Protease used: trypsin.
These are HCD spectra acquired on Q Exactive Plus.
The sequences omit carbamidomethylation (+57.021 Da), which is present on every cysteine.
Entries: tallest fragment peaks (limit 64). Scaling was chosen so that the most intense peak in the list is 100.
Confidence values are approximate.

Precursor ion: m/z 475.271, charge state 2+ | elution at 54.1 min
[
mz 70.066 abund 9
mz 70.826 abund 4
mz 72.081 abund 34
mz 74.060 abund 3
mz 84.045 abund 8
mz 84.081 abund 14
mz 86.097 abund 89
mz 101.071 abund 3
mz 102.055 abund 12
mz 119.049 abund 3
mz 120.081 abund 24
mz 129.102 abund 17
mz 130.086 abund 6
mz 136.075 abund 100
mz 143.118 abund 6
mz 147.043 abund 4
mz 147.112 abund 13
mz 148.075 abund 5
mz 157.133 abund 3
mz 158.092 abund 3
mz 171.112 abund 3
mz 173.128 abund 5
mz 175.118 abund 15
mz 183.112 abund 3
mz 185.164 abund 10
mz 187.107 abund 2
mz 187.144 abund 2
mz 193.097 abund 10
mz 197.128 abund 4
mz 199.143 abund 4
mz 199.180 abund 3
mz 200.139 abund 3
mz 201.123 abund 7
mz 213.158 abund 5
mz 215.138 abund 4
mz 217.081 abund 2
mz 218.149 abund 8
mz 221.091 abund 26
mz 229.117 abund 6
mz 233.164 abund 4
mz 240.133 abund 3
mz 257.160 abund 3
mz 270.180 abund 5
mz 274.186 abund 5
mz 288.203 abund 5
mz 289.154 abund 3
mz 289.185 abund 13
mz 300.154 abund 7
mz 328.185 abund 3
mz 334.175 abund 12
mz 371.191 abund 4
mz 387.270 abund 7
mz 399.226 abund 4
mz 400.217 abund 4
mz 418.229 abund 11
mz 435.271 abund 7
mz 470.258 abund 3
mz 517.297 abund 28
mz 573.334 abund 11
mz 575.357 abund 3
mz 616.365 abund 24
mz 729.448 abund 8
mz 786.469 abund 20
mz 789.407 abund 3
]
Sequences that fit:
1. YGLVVEAAK (99%)
Matched intensity: 76% | Backbone bonds with an ion: 8 of 8 | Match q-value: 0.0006 | Neutral mass: 948.527 Da
Fragment annotation: 72.081 [imm V] | 84.045 [imm E-H2O] | 84.081 [imm K-NH3] | 86.097 [imm L/I] | 102.055 [imm E] | 129.102 [y1-H2O] | 130.086 [y1-NH3] | 136.075 [imm Y] | 143.118 [internal-GL-CO] | 147.112 [y1] | 171.112 [internal-GL] | 185.164 [internal-LV-CO] | 193.097 [a2] | 199.143 [internal-VV] | 200.139 [y2-H2O] | 201.123 [y2-NH3] | 213.158 [internal-LV] | 218.149 [y2] | 221.091 [b2] | 229.117 [internal-VE] | 270.180 [internal-GLV] | 289.185 [y3] | 300.154 [internal-VEA] | 328.185 [internal-VVE] | 334.175 [b3] | 371.191 [internal-VEAA] | 400.217 [y4-H2O] | 418.229 [y4] | 517.297 [y5] | 616.365 [y6] | 729.448 [y7] | 786.469 [y8]